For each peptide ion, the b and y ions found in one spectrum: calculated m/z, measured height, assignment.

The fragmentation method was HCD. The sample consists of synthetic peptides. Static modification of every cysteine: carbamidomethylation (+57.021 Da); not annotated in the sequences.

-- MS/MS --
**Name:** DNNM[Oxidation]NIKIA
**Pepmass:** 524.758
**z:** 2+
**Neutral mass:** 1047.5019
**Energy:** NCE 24
	203.139 (80) "y2"
	230.077 (25) "b2"
	331.234 (86) "y3"
	344.120 (6) "b3"
	410.223 (27) "y7(2+)"
	423.692 (49) "b7(2+)"
	444.318 (8) "y4"
	467.245 (11) "y8(2+)"
	480.234 (50) "b8(2+)"
	491.155 (13) "b4"
	558.361 (13) "y5"
	605.198 (13) "b5"
	705.396 (13) "y6"
	718.282 (100) "b6"
	819.439 (27) "y7"
	846.377 (54) "b7"
	959.461 (5) "b8"

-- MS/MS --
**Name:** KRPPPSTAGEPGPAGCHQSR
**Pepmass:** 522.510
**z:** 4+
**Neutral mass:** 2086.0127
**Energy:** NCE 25
	285.203 (4) "b2"
	288.684 (2) "b5(2+)"
	332.200 (4) "b6(2+)"
	356.166 (28) "y10(3+)"
	372.664 (4) "y6(2+)"
	382.724 (5) "b7(2+)"
	418.243 (16) "b8(2+)"
	441.867 (2) "y13(3+)"
	446.754 (5) "b9(2+)"
	456.709 (7) "y8(2+)"
	475.549 (4) "y14(3+)"
	485.220 (7) "y9(2+)"
	511.275 (42) "b10(2+)"
	533.746 (100) "y10(2+)"
	588.312 (4) "b12(2+)"
	598.267 (4) "y11(2+)"
	601.613 (9) "y18(3+)"
	626.778 (26) "y12(2+)"
	653.646 (2) "y19(3+)"
	662.297 (12) "y13(2+)"
	663.394 (4) "b6"
	712.820 (4) "y14(2+)"
	744.321 (4) "y6"
	764.441 (2) "b7"
	835.478 (4) "b8"
	1021.543 (5) "b10"

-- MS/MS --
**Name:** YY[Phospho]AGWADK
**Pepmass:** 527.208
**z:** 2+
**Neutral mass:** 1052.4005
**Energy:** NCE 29
	147.113 (24) "y1"
	262.140 (19) "y2"
	333.177 (20) "y3"
	407.100 (52) "b2"
	478.137 (14) "b3"
	519.256 (8) "y4"
	535.159 (8) "b4"
	576.278 (25) "y5"
	647.315 (100) "y6"
	721.238 (5) "b5"
	792.275 (4) "b6"
	890.344 (58) "y7"

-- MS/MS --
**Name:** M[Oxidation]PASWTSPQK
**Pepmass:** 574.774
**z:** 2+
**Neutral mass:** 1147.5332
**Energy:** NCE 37
	147.113 (21) "y1"
	245.095 (30) "b2"
	275.171 (7) "y2"
	316.133 (18) "b3"
	372.224 (100) "y3"
	403.165 (2) "b4"
	459.256 (29) "y4"
	501.256 (10) "y9(2+)"
	560.304 (36) "y5"
	746.383 (19) "y6"
	833.415 (43) "y7"
	904.452 (33) "y8"
	1001.505 (19) "y9"

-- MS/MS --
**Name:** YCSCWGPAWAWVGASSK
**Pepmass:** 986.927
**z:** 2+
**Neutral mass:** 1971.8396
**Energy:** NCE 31
	147.113 (8) "y1"
	234.145 (16) "y2"
	321.177 (30) "y3"
	324.101 (58) "b2"
	392.214 (8) "y4"
	411.133 (18) "b3"
	449.235 (93) "y5"
	548.304 (50) "y6"
	571.164 (12) "b4"
	734.383 (57) "y7"
	757.243 (3) "b5"
	805.420 (60) "y8"
	814.265 (2) "b6"
	982.355 (2) "b8"
	991.500 (31) "y9"
	1062.537 (7) "y10"
	1159.589 (63) "y11"
	1216.611 (100) "y12"
	1239.471 (3) "b10"
	1402.690 (25) "y13"
	1562.721 (3) "y14"
	1649.753 (8) "y15"

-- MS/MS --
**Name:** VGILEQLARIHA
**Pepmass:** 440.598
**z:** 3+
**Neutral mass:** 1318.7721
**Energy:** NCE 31
	157.097 (22) "b2"
	227.114 (30) "y2"
	270.181 (12) "b3"
	404.743 (25) "y7(2+)"
	469.264 (38) "y8(2+)"
	496.299 (16) "y4"
	525.806 (100) "y9(2+)"
	567.336 (57) "y5"
	582.348 (20) "y10(2+)"
	610.859 (93) "y11(2+)"
	680.420 (48) "y6"
	808.479 (65) "y7"
	824.488 (14) "b8"
	937.521 (50) "y8"
	1050.605 (25) "y9"

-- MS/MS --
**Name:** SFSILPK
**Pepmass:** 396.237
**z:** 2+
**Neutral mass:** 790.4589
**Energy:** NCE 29
	147.113 (8) "y1"
	235.108 (15) "b2"
	244.166 (100) "y2"
	322.140 (3) "b3"
	357.250 (18) "y3"
	470.334 (4) "y4"
	557.366 (42) "y5"
	704.434 (3) "y6"

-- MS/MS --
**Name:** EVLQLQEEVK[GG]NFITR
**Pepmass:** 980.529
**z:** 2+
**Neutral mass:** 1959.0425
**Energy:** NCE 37
	175.119 (41) "y1"
	229.118 (74) "b2"
	276.167 (27) "y2"
	342.202 (36) "b3"
	389.251 (29) "y3"
	536.319 (38) "y4"
	650.362 (38) "y5"
	892.500 (63) "y6"
	991.568 (67) "y7"
	1120.611 (59) "y8"
	1249.654 (100) "y9"
	1377.712 (96) "y10"
	1490.796 (59) "y11"
	1618.855 (27) "y12"

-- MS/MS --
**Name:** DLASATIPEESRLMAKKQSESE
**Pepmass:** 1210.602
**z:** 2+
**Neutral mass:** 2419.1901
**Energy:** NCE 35
	229.118 (100) "b2"
	235.092 (14) "y2"
	300.155 (93) "b3"
	387.187 (43) "b4"
	458.225 (25) "b5"
	559.272 (54) "b6"
	579.226 (11) "y5"
	707.321 (39) "y6"
	757.880 (11) "b14(2+)"
	835.416 (18) "y7"
	874.928 (57) "y15(2+)"
	906.453 (11) "y8"
	921.493 (7) "b17(2+)"
	931.470 (14) "y16(2+)"
	981.994 (7) "y17(2+)"
	985.522 (14) "b18(2+)"
	1017.512 (7) "y18(2+)"
	1061.028 (11) "y19(2+)"
	1093.560 (7) "b20(2+)"
	1096.547 (7) "y20(2+)"
	1153.089 (11) "y21(2+)"
	1393.710 (7) "y12"